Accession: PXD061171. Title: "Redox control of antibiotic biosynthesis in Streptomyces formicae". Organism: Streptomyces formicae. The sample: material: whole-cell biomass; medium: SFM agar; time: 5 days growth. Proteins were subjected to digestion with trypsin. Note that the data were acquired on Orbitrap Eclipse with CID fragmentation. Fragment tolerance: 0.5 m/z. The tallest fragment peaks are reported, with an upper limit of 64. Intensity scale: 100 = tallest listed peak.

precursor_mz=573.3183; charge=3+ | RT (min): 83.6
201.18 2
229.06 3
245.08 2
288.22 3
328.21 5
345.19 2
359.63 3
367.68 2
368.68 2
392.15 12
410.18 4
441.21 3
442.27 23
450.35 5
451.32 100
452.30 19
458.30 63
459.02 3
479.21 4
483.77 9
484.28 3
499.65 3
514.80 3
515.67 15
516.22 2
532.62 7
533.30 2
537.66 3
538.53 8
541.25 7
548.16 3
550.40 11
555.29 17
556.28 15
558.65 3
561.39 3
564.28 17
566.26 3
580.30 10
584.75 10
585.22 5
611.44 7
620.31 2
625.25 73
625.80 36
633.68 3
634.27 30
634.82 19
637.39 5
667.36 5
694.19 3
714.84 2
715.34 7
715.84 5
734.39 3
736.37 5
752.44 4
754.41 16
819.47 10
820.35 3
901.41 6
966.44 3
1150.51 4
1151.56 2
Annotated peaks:
451.32: y1 +K[+304.2071]
550.40: y2 +V
637.39: y3 +S
752.44: y4 +D
450.35: y5^2+ +F
819.47: b5
410.18: b5^2+
966.44: b6 +F
483.77: b6^2+
541.25: b7^2+ +D
584.75: b8^2+ +S
634.27: b9^2+ +V
734.39: y4-18
1150.51: b8-18
625.25: b9-18^2+
452.30: y1 isotope
820.35: b5 isotope
1151.56: b8-18 isotope
Peptide call: [+304.2071]-VGGDWFDSVK[+304.2071], probability 0.99
Modifications: a TMTpro tag on the N-terminus and a TMTpro tag on K10
Precursor mass error: -0.1 ppm
Explained intensity: 45%
Protein: PAS domain-containing protein (KY5_6797, A0A291QK52)
Observed mass: 1716.933 Da
Order not fixed by the main ion series: V1-W5